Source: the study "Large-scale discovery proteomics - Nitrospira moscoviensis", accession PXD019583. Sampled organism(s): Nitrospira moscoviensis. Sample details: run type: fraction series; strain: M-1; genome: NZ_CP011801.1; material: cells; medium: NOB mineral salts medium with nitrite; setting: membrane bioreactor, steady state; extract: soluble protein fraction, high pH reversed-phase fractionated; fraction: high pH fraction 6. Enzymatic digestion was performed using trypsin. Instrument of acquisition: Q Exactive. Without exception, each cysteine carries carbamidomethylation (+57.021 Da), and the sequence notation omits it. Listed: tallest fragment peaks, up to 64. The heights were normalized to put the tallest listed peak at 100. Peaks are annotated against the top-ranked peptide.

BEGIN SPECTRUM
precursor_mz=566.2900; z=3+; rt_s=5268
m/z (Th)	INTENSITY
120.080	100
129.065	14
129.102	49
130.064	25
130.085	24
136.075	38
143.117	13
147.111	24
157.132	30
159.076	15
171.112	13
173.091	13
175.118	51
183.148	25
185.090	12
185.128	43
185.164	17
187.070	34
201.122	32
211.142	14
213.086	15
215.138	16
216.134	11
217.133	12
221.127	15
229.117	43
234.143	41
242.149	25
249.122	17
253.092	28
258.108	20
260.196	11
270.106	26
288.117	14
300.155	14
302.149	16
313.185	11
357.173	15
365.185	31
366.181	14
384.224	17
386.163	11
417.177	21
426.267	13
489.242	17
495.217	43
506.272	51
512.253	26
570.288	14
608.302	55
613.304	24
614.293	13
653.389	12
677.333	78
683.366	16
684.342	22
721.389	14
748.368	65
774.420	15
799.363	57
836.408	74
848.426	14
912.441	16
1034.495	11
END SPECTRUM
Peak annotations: {"y1 +R": 175.118, "y4 +PFS": 506.272, "y6 +GN": 677.333, "y7 +A": 748.368, "b2 +HD": 253.092, "b3 +L": 366.181, "b4 +E": 495.217, "b5 +L": 608.302, "b6 +L": 721.389, "b7 +D": 836.408, "y4-NH3": 489.242, "y5-NH3²⁺": 302.149, "int IAG": 242.149, "int DIA": 300.155, "int DIAG": 357.173, "Imm-F": 120.080}
Candidate: HDLELLDIAGNPFSR (confidence 0.99)
PTMs: none
Formula: C75H117N21O24
Intensity explained: 39%
Cleavages seen: 10 of 14
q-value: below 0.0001
Protein: Peptide chain release factor 3 (prfC, A0A0K2GBV2)
Measured neutral mass: 1695.848 Da
Stretches of unproven order: H1-D2, G10-N11, P12-S14
Likely co-fragmented peptide: IALQAGEVIDATFMSK (3+, m/z 565.30): y1 147.111, b2 185.128, y2 234.143, y3 365.185, b4 426.267, y4 512.253, b7 683.366, y7 799.363, y8 912.441